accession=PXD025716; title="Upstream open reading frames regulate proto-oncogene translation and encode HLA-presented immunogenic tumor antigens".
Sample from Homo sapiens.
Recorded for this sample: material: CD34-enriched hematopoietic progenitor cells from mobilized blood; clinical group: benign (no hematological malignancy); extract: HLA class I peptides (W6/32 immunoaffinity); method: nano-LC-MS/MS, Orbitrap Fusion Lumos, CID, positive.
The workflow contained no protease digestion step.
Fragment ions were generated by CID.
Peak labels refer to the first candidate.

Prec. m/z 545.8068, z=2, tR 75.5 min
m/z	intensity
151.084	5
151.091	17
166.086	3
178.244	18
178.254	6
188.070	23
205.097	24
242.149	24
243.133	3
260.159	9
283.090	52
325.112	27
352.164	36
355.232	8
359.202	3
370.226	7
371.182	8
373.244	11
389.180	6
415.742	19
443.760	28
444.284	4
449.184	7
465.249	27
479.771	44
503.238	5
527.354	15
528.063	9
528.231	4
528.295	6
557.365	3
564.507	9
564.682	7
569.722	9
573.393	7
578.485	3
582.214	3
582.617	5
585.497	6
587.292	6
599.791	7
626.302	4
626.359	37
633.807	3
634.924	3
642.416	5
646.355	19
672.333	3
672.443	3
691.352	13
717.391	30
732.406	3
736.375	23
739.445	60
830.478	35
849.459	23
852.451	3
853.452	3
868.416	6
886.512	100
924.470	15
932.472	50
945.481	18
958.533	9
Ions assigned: 205.097 is y1 +W | 352.164 is y2 +F | 465.249 is y3 +L | 732.406 is y6 +PAV | 359.202 is b3 +RTT | 626.359 is b6 +PAV | 739.445 is b7 +L | 370.226 is b7²⁺ | 886.512 is b8 +F | 443.760 is b8²⁺
Match: RTTPAVLFW
Confidence: 99%
Chemical formula: C53H79N13O12; Error: +1.8 ppm; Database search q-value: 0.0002; Protein match: Sideroflexin-1 (SFXN1, Q9H9B4); Residues: 112-120; Species: Homo sapiens; Residues whose order the peaks leave open: R1-T3, P4-V6
Likely interfering peptide: KQFELALQL, 2+, precursor 545.32. Ions: 260.159 is y2 | 373.244 is y3 | 444.284 is y4 | 557.365 is y5 | 646.355 is b5 | 717.391 is b6 | 830.478 is b7 | 958.533 is b8